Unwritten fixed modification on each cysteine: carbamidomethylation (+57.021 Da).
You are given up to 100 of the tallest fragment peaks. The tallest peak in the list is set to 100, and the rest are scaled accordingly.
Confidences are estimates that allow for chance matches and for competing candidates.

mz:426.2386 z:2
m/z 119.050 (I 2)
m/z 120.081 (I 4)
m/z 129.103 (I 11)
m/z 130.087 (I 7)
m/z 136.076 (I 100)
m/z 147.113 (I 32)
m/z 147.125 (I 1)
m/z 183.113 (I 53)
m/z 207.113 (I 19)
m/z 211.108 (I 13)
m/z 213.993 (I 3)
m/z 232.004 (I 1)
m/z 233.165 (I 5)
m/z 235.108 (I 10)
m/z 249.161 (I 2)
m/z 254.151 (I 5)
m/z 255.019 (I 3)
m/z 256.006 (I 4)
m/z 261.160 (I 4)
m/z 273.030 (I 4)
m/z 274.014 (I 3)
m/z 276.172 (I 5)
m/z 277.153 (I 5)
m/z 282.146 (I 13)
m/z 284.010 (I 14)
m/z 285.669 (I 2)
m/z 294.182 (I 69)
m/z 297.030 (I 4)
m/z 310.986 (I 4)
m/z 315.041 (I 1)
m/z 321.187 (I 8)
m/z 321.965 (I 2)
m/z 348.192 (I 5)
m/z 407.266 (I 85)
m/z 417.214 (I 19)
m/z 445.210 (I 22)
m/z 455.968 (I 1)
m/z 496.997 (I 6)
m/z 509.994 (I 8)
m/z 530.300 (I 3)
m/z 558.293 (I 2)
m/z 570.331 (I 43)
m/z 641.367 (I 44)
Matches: {"[Gln->pyro-Glu]-QVAYIFK": "99%"}
Modified residues: cyclisation to pyroglutamate on the N-terminus
Intensity explained: 90%
Protein: Adenylyl cyclase-associated protein 2 (CAP2, P40123)
Location: 352-358
Precursor neutral mass: 850.463 Da
Residues whose order the peaks leave open: Q1-V2
Labelled peaks:
- imm Y, 136.076
- y3, 407.266
- y2, 294.182
- a2, 183.113
- y5, 641.367
- y4, 570.331
- y1, 147.113
- b4, 445.210
- a4, 417.214
- int AY-CO, 207.113
- b3, 282.146
- b2, 211.108
- y1-H2O, 129.103
- int AY, 235.108
- y5 2+, 321.187
- y1-NH3, 130.087
- int IF-CO, 233.165
- y2-H2O, 276.172
- a3, 254.151
- y2-NH3, 277.153
- int AYI, 348.192
- imm F, 120.081
- int IF, 261.160
- a5, 530.300
- b5, 558.293
- y4 2+, 285.669

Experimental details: organism=Homo sapiens. Digested with trypsin. Fragmentation by HCD.